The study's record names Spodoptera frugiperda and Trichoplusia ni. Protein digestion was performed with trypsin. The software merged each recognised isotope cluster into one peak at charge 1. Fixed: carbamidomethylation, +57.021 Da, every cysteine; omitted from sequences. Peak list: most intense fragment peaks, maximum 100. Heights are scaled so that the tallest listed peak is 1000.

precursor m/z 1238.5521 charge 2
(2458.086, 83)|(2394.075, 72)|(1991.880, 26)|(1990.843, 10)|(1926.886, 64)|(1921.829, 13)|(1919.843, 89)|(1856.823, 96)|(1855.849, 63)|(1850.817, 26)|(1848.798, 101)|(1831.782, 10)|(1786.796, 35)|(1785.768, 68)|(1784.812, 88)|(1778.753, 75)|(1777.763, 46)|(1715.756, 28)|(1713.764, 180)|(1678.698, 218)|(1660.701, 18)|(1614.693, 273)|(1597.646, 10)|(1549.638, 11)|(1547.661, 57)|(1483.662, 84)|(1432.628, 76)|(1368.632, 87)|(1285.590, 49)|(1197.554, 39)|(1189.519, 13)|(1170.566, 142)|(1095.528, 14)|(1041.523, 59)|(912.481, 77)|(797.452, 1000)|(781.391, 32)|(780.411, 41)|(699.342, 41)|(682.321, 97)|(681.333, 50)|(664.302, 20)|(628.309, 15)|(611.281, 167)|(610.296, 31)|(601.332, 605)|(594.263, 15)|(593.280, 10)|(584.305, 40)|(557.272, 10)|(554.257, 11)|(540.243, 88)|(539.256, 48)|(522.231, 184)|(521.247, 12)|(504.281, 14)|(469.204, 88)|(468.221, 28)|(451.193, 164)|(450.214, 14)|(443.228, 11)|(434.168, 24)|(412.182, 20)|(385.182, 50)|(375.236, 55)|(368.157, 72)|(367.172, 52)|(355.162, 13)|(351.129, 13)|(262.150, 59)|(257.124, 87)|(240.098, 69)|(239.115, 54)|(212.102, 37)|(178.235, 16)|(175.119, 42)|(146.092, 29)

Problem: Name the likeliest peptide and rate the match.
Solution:
  QQQTAAAVMDM(+15.99)DEEDPVPEISR 99%

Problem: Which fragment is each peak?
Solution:
  175.12 y_1
  239.12 b_2-18
  240.10 b_2-17
  257.12 b_2
  262.15 y_2
  367.17 b_3-18
  368.16 b_3-17
  375.24 y_3
  385.18 b_3
  468.22 b_4-18
  469.20 b_4-17
  504.28 y_4
  539.26 b_5-18
  540.24 b_5-17
  557.27 b_5
  584.31 y_5-17
  601.33 y_5
  610.30 b_6-18
  611.28 b_6-17
  628.31 b_6
  681.33 b_7-18
  682.32 b_7-17
  699.34 b_7
  780.41 b_8-18
  781.39 b_8-17
  797.45 y_7
  912.48 y_8
  1041.52 y_9
  1170.57 y_10
  1285.59 y_11
  1368.63 y_12-64
  1432.63 y_12
  1483.66 y_13-64
  1547.66 y_13
  1614.69 y_14-64
  1660.70 y_14-18
  1678.70 y_14
  1713.76 y_15-64
  1777.76 y_15
  1778.75 y_15 isotope
  1784.81 y_16-64
  1831.78 y_16-17
  1848.80 y_16
  1855.85 y_17-64
  1919.84 y_17
  1926.89 y_18-64

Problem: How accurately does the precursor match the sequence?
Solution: A theoretical m/z of 1238.5520 puts the error at +0.1 ppm.

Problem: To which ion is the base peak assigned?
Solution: The ion y_7 gives the peak at m/z 797.452; it corresponds to the last 7 residues (PVPEISR), charge 1+.

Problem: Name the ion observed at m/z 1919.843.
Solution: The peak at m/z 1919.843 belongs to y_17, i.e. the last 17 residues (AAVMDMDEEDPVPEISR), charge 1+.